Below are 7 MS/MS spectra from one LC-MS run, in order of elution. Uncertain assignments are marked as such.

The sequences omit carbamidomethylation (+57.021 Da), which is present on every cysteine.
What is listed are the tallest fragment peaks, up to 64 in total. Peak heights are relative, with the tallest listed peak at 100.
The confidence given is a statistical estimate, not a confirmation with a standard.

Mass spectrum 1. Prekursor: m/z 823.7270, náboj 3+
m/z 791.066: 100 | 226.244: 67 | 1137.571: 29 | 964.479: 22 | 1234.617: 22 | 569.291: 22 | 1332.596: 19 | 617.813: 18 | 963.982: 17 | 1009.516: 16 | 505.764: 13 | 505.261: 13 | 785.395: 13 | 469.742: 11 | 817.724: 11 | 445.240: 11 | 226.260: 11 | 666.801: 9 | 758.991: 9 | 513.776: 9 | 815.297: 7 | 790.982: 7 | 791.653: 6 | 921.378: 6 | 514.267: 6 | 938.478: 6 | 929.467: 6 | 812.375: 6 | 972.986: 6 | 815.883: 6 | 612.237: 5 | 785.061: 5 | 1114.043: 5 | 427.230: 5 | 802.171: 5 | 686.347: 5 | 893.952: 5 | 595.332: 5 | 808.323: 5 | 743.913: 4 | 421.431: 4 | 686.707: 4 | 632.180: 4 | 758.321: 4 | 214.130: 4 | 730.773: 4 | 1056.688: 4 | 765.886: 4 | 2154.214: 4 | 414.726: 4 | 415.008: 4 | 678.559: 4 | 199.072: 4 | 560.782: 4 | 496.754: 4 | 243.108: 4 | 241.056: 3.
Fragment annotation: 445.240 y4; 612.237 y5; 921.378 y8; 1332.596 y12; 666.801 y12++; 214.130 b2; 595.332 b6; 938.478 b9; 469.742 b9++; 1009.516 b10; 505.261 b10++; 1137.571 b11; 569.291 b11++; 1234.617 b12; 617.813 b12++; 893.952 b17++; 929.467 b18++; 427.230 y4-H2O; 514.267 y5-H3PO4; 686.347 y7-H3PO4; 496.754 b10-NH3++; 560.782 b11-NH3++; 765.886 b15-H2O++; 963.982 b19-H3PO4++; 791.066 p-H3PO4+++; 817.724 p-H2O+++; 243.108 int(NQ); 505.764 b10++ 13C; 964.479 b19-H3PO4++ 13C
Proposed sequence: GRPVGQTNQAQPSVQHTAS[+79.9663]PSNK, 0.95; alternatively GRPVGQTNQAQPSVQHTASPS[+79.9663]NK, 0.05
Calculated monoisotopic mass: 2468.1558 Da
Residues the ladder does not order: G1-R2, P3-Q6, T7-Q9, S13-Q15, H16-T17, P20-K23

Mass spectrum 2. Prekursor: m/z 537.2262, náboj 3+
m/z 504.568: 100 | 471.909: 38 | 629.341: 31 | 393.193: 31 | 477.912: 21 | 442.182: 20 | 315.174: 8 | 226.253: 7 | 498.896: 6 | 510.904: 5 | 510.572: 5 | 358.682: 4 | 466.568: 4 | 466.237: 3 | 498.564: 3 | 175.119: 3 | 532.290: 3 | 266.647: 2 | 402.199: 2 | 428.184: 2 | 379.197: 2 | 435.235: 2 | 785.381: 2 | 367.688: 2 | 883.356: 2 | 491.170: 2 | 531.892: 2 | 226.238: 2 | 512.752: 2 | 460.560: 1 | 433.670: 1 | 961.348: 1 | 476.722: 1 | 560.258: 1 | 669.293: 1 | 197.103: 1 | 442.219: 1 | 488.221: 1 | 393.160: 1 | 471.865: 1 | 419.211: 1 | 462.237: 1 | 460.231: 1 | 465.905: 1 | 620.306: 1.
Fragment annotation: 175.119 y1; 435.235 y3; 532.290 y4; 266.647 y4++; 629.341 y5; 315.174 y5++; 476.722 y7++; 491.170 b7++; 197.103 b2-NH3; 560.258 b5-H3PO4; 358.682 b6-H3PO4++; 883.356 b7-H3PO4; 442.182 b7-H3PO4++; 669.293 b11-H3PO4++; 504.568 p-H3PO4+++
Proposed sequence: GRNYS[+79.9663]RS[+79.9663]PPPYR, 0.98
Calculated monoisotopic mass: 1608.6600 Da
Residues the ladder does not order: G1-S5, R6-S7, P10-Y11

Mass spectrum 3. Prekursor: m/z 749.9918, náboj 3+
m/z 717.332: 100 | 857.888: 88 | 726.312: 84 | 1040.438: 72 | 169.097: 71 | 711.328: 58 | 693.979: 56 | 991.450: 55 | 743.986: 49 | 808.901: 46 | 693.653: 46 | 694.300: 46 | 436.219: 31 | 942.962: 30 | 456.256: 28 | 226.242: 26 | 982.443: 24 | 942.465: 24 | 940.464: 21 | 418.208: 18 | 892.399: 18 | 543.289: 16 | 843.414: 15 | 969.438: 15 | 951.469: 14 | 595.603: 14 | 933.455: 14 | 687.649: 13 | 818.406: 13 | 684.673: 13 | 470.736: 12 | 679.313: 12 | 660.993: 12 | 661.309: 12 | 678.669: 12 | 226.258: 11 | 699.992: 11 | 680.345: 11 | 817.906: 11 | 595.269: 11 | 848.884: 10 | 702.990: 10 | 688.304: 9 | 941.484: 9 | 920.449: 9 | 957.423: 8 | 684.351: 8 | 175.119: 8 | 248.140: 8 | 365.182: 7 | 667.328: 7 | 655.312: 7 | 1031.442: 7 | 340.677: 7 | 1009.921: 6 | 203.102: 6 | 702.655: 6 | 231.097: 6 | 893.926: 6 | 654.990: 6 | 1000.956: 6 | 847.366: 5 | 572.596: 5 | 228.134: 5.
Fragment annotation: 175.119 y1; 456.256 y4; 543.289 y5; 680.345 y6; 340.677 y6++; 843.414 y7; 940.464 y8; 470.736 y8++; 857.888 y14++; 1040.438 y17++; 726.312 y18+++; 169.097 b2; 808.901 y14-H3PO4++; 848.884 y14-H2O++; 892.399 y15-H3PO4++; 991.450 y17-H3PO4++; 1031.442 y17-H2O++; 248.140 b3-H2O; 436.219 b5-H3PO4; 717.332 p-H3PO4+++; 743.986 p-H2O+++
Proposed sequence: APPTS[+79.9663]PPQERS[+79.9663]PYHSPPSR, 0.99
Calculated monoisotopic mass: 2246.9511 Da
Residues the ladder does not order: P3-S5, P6-S11, P16-S18

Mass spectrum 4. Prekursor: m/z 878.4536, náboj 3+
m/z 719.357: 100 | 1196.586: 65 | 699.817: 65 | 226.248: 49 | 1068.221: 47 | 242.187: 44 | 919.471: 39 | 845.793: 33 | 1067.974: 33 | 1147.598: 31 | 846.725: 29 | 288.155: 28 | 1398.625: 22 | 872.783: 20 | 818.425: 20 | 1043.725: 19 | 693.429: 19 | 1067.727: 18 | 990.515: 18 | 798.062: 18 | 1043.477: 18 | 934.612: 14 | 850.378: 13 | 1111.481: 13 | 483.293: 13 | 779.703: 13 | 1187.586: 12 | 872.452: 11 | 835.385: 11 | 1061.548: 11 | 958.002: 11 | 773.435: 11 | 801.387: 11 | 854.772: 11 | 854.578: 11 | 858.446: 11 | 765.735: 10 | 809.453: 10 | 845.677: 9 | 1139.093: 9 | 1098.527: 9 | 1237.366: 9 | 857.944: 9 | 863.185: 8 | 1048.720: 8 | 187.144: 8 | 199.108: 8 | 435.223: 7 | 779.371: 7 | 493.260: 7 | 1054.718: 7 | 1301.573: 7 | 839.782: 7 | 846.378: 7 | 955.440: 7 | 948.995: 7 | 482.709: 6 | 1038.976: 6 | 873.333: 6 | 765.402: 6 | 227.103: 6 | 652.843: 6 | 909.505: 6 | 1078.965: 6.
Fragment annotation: 493.260 y5; 719.357 y7; 818.425 y8; 919.471 y9; 990.515 y10; 1061.548 y11; 850.378 y17++; 955.440 y19++; 1098.527 y22++; 1196.586 y24++; 798.062 y24+++; 242.187 b2; 934.612 b9; 857.944 b17++; 958.002 b19++; 1187.586 y13-H3PO4; 1147.598 y24-H3PO4++; 773.435 b16-H3PO4++; 948.995 b19-H2O++; 845.793 p-H3PO4+++; 872.452 p-H2O+++; 872.783 p-NH3+++; 199.108 int(PE-CO); 227.103 int(PE); 483.293 int(PVGTK); 858.446 b17++ 13C
Proposed sequence: LKPVGTKPIPETSGS[+79.9663]AATVPESSTAK, 0.45; alternatively LKPVGTKPIPETS[+79.9663]GSAATVPESSTAK, 0.35; alternatively LKPVGTKPIPET[+79.9663]SGSAATVPESSTAK, 0.10

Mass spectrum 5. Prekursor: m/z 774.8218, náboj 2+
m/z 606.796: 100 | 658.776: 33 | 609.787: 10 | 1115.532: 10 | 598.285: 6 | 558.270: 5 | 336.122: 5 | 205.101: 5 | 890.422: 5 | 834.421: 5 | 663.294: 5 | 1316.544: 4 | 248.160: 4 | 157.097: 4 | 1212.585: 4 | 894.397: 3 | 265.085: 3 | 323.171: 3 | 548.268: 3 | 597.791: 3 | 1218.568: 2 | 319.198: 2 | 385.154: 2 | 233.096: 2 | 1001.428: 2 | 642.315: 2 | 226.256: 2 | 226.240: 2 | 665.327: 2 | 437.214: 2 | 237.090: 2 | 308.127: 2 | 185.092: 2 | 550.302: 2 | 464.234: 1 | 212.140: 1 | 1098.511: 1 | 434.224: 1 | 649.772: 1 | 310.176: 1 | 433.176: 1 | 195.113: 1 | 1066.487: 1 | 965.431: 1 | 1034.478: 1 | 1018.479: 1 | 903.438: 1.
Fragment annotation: 464.234 y4; 834.421 y8; 1001.428 y9; 1316.544 y12; 658.776 y12++; 233.096 b2; 903.438 y9-H3PO4; 1034.478 y10-H3PO4; 1218.568 y12-H3PO4; 609.787 y12-H3PO4++; 649.772 y12-H2O++; 205.101 a2
Proposed sequence: TMPSMS[+79.9663]PSSVSTEK, 0.90
Calculated monoisotopic mass: 1547.6249 Da
Residues the ladder does not order: T1-M2, P3-M5, P7-V10, S11-K14

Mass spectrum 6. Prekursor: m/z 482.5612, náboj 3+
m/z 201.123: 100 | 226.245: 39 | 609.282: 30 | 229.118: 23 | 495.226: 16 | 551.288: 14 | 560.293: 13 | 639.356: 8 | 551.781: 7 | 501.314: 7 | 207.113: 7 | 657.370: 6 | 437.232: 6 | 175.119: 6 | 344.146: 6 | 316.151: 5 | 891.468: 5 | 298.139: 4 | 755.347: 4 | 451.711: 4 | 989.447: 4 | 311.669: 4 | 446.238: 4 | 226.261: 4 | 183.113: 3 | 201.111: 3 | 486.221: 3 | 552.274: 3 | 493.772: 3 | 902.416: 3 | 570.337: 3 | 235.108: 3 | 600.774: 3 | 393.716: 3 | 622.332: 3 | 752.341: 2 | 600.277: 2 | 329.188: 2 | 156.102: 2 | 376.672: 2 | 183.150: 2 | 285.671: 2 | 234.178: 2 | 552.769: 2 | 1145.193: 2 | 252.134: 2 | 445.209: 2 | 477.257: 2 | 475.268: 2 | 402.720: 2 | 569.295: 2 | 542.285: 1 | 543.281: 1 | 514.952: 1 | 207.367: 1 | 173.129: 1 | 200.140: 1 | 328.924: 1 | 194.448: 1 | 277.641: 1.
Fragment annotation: 175.119 y1; 501.314 y4; 755.347 y6; 902.416 y7; 451.711 y7++; 989.447 y8; 495.226 y8++; 609.282 y10++; 229.118 b2; 344.146 b3; 570.337 y5-H3PO4; 285.671 y5-H3PO4++; 657.370 y6-H3PO4; 329.188 y6-H3PO4++; 402.720 y7-H3PO4++; 891.468 y8-H3PO4; 446.238 y8-H3PO4++; 486.221 y8-H2O++; 560.293 y10-H3PO4++; 600.277 y10-H2O++; 600.774 y10-NH3++; 201.123 a2; 316.151 a3; 207.113 int(SF-CO); 235.108 int(SF)
Proposed sequence: DIDLSFSS[+79.9663]PTKR, 0.98
Calculated monoisotopic mass: 1444.6599 Da
Residues the ladder does not order: D1-I2, S7-S8, P9-K11

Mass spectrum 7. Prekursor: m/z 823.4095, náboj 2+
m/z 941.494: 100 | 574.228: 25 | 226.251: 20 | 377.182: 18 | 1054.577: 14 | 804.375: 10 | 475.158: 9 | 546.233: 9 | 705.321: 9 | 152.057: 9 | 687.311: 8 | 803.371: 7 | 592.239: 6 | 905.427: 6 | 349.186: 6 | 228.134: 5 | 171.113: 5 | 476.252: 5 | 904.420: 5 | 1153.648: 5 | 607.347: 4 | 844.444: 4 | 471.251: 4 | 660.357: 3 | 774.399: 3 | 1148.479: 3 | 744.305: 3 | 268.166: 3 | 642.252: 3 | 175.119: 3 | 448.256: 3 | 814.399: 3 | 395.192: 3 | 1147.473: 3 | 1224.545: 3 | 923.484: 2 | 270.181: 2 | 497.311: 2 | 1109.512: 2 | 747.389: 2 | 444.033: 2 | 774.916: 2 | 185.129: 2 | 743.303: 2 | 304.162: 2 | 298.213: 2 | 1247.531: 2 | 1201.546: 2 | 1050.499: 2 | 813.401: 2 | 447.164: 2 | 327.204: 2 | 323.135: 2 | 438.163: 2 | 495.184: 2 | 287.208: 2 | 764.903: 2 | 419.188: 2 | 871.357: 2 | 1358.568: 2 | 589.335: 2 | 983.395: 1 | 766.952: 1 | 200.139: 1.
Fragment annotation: 660.357 y6; 747.389 y7; 844.444 y8; 941.494 y9; 471.251 y9++; 1054.577 y10; 1153.648 y11; 592.239 b5; 705.321 b6; 923.484 y9-H2O; 395.192 b4-H3PO4; 475.158 b4-H2O; 574.228 b5-H2O; 607.347 b6-H3PO4; 687.311 b6-H2O; 814.399 p-H2O++
Proposed sequence: EPS[+79.9663]VVIPPSPETVSK, 0.90
Calculated monoisotopic mass: 1644.8012 Da
Residues the ladder does not order: E1-V4, P10-K15

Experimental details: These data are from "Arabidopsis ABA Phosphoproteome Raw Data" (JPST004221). The biological source of the sample is Arabidopsis thaliana. Proteolysis: trypsin. Precursors were fragmented using HCD; instrument: Q Exactive.